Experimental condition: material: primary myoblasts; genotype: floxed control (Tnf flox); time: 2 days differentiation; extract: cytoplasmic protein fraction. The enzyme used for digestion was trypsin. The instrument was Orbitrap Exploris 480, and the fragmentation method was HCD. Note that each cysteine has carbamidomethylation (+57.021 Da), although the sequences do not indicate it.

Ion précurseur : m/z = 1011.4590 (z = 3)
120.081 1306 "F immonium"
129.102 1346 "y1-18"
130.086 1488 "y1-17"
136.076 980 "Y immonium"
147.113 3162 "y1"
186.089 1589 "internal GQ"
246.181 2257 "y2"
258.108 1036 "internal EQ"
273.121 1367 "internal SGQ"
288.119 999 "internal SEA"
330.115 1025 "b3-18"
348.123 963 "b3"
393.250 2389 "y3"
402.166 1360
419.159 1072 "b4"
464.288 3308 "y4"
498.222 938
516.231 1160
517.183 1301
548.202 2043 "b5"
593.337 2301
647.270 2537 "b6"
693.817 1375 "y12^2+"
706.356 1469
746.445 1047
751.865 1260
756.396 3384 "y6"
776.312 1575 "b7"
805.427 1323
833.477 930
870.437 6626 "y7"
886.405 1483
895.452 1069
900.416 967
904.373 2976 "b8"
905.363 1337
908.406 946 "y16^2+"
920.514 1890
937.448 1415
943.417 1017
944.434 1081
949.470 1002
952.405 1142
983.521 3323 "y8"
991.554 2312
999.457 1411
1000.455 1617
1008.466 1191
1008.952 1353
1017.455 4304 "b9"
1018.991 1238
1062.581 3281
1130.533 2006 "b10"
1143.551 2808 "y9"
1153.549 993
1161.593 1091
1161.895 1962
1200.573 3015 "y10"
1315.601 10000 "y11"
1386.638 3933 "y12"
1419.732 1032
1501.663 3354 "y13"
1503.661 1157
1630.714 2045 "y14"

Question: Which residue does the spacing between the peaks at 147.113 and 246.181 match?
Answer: The separation is 99.068, consistent with valine (V) at residue mass 99.068.

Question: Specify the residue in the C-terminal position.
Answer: Lysine, K.

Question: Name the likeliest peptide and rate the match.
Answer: MSEAEVEQLLSGQEDAN[Deamidated]GCINYEAFVK
Chance of being right: 99%
Lower-ranked matches: none in contention

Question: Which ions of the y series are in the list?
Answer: y1, y2, y3, y4, y6, y7, y8, y9, y10, y11, y12, y13, y14 and y16.

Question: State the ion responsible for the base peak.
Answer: m/z 1315.601 is due to y11, that is, the last 11 residues (NGCINYEAFVK), charge 1+.

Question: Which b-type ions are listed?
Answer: b3, b4, b5, b6, b7, b8, b9 and b10.

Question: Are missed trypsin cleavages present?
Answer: Missed sites: 0.